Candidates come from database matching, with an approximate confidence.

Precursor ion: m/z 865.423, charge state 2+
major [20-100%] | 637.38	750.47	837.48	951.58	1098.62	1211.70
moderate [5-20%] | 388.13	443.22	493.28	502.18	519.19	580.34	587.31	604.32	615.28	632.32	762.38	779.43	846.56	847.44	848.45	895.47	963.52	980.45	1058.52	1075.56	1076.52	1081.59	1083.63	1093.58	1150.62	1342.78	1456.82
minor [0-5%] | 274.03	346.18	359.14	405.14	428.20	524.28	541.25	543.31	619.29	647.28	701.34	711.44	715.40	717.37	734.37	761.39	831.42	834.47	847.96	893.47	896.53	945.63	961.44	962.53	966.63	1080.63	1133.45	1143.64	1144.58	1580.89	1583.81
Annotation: 346.18 y3, 493.28 y4, 580.34 y5, 637.38 y6, 750.47 y7, 837.48 y8, 951.58 y9, 1098.62 y10, 1211.70 y11, 1342.78 y12, 1456.82 y13, 274.03 b2, 388.13 b3, 519.19 b4, 632.32 b5, 779.43 b6, 893.47 b7, 980.45 b8, 1093.58 b9, 1150.62 b10, 1583.81 b14, 619.29 y6-H2O, 1080.63 y10-H2O, 1081.59 y10-NH3, 502.18 b4-NH3, 615.28 b5-NH3, 761.39 b6-H2O, 762.38 b6-NH3, 962.53 b8-H2O, 963.52 b8-NH3, 1075.56 b9-H2O, 604.32 a5
Putative IDs:
1. C(cam)LNMIFNSIGSFQAK (99%)
Mods: carbamidomethylation on C1
Formula: C76H120N20O22S2
Intensity explained: 76%
Bond coverage: 12 of 14
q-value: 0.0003
From protein: Kinesin-like protein KIF23 (Kif23, E9Q5G3)
Residues: 135-149
Species: Mus musculus
Neutral mass: 1728.831 Da

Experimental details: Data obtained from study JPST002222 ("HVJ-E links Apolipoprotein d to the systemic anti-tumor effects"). Sample source (organism): Mus musculus. Recorded for this sample: strain: B16F10; material: cells; genotype: Tet-inducible GFP-Apod. Digestion was done with trypsin. The spectra were recorded on LTQ Orbitrap Elite. Low-resolution MS/MS; allow 0.5 m/z on fragment masses.